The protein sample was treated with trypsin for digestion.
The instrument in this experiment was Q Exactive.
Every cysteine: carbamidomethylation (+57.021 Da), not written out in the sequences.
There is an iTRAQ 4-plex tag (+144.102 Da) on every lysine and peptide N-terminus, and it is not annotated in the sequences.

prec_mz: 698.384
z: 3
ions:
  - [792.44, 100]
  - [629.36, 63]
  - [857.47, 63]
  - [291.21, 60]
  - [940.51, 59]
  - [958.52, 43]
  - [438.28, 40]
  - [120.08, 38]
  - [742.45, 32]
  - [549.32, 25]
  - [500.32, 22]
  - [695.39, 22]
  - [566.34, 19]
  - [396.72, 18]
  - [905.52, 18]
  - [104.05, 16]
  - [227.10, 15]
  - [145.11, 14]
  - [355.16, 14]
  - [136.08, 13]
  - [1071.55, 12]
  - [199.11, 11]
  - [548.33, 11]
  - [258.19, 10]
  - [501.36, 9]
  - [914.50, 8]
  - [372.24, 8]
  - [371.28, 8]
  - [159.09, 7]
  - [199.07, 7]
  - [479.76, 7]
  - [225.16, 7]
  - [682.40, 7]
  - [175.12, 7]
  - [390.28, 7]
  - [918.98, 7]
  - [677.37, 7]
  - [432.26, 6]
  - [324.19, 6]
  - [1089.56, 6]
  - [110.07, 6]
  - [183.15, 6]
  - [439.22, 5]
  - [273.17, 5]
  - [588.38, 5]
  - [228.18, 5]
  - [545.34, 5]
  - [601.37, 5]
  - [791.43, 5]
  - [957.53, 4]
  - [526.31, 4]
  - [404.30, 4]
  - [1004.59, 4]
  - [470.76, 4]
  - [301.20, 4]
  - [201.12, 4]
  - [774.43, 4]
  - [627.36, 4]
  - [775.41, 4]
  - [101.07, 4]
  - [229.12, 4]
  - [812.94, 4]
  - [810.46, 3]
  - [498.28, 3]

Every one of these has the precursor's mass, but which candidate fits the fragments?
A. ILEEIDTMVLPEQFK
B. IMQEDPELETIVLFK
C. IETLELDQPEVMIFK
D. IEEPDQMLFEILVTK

Which one? A, ILEEIDTMVLPEQFK. b and y ions matched to peaks: 16 for A, 3 for B, 6 for C and 2 for D.

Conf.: 99%
Fragment matches: 792.44 [y5+], 629.36 [b4+], 857.47 [b6+], 291.21 [y1+], 940.51 [b7-H2O+], 958.52 [b7+], 438.28 [y2+], 120.08 [immonium F], 742.45 [b5+], 549.32 [y3-NH3+], 500.32 [b3+], 695.39 [y4+], 566.34 [y3+], 396.72 [y5++], 905.52 [y6+], 104.05 [immonium M], 227.10 [internal PE], 145.11 [whole tag], 355.16 [internal PEQ], 1071.55 [b8-H2O+], 199.11 [internal PE-CO], 548.33 [y3-H2O+], 258.19 [b1+], 371.28 [b2+], 677.37 [y4-H2O+], 1089.56 [b8+], 601.37 [a4+], 1004.59 [y7+], 201.12 [internal ID-CO], 774.43 [y5-H2O+], 775.41 [y5-NH3+], 101.07 [immonium Q], 229.12 [internal ID]